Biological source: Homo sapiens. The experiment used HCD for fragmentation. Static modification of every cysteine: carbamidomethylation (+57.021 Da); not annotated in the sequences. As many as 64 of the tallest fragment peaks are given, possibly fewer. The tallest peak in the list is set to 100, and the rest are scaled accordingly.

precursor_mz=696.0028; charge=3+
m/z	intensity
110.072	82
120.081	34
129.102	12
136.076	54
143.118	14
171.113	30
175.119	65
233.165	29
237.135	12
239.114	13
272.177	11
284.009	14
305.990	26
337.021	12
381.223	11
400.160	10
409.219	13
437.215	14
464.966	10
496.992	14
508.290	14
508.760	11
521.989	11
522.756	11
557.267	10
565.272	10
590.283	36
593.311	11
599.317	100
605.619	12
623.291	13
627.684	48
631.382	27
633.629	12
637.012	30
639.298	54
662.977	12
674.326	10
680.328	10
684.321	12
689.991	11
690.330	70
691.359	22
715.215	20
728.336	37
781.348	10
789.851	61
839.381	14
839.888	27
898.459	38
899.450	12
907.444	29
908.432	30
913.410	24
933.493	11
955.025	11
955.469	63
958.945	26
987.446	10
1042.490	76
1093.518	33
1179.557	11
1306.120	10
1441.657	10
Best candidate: VATHVHFDHSGGLYQFDR 99%
Modified residues: none
Chemical formula: C94H132N28O27
Theoretical neutral mass: 2084.9817 Da
Cleavages seen: 15 of 17
From protein: Acyl-coenzyme A thioesterase MBLAC2 (MBLAC2, Q68D91)
Peak labels:
175.12 y1
437.22 y3
565.27 y4
728.34 y5
898.46 y7
955.47 y8
1042.49 y9
1179.56 y10
590.28 y10^2
1441.66 y12
789.85 y13^2
839.38 y14^2
605.62 y15^3
639.30 y16^3
662.98 y17^3
171.11 b2
409.22 b4
508.29 b5
907.44 b8
522.76 b9^2
623.29 b12^2
781.35 y13-NH3^2
557.27 b10-H2O^2
143.12 a2
381.22 a4
689.99 parent-H2O^3
690.33 parent-NH3^3
237.14 int. HV
239.11 int. TH
400.16 int. HFD
110.07 imm H
120.08 imm F
136.08 imm Y
839.89 y14^2 13C